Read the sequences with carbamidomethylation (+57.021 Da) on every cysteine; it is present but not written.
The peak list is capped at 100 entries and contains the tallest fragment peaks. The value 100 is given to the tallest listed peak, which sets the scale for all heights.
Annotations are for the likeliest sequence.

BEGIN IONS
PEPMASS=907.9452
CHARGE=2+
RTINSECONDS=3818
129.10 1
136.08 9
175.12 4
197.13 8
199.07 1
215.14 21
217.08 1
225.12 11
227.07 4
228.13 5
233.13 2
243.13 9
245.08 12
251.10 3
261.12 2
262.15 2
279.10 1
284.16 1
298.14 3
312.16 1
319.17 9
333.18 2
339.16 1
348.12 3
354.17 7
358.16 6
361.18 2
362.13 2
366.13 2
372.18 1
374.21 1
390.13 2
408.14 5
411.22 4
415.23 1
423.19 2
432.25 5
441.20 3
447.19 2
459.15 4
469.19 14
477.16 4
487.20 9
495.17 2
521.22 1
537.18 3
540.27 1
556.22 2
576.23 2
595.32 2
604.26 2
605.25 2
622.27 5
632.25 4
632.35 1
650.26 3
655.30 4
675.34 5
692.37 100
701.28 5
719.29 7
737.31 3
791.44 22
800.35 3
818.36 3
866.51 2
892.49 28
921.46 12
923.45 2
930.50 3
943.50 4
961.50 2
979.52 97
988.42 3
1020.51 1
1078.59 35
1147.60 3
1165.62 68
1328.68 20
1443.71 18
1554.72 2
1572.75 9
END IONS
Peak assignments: Imm-Y (136.08); y1 (175.12); int(VP) (197.13); a2 (215.14); int(ED-CO) (217.08); b2-H2O (225.12); int(ED-H2O) (227.07); int(PY-CO) (233.13); b2 (243.13); int(ED) (245.08); int(YS) (251.10); int(PY) (261.12); y2 (262.15); int(DY) (279.10); y3 (319.17); int(DYS-H2O) (348.12); b3-H2O (354.17); int(IED) (358.16); int(DYS) (366.13); b3 (372.18); int(PYL) (374.21); int(EDY-H2O) (390.13); int(EDY) (408.14); y4-NH3 (415.23); y4 (432.25); b4-H2O (469.19); b4 (487.20); int(EDYS) (495.17); int(IEDY) (521.22); y5 (595.32); a5 (622.27); b5 (650.26); y6-NH3 (675.34); y6 (692.37); b6-H2O (719.29); y7 (791.44); b7-H2O (818.36); y8 (892.49); y9-H2O (961.50); y9 (979.52); y10 (1078.59); y11-H2O (1147.60); y11 (1165.62); y12 (1328.68); y13 (1443.71); y14 (1572.75)
Proposed peptides:
  EIEDYSVSTVPYLGSR, confident, 99%
Modifications: none; Elemental formula: C80H123N19O29; Monoisotopic mass: 1813.8734 Da; Precursor error: +1.3 ppm; From protein: Uncharacterized protein (SMACR_01926, A0A8S8ZCG9); Location: 316-331; Neutral mass: 1813.876 Da; Order taken from the database: E1-I2

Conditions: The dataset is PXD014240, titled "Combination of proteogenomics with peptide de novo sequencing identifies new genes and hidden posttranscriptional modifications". The specimen is from Sordaria macrospora. Experimental condition: strain: R19027 (wild type); genotype: wild type; genome: PRJNA391581; material: mycelium; time: 7 days; medium: BMM liquid medium; method: trypsin digestion, pH 8. Protease: trypsin.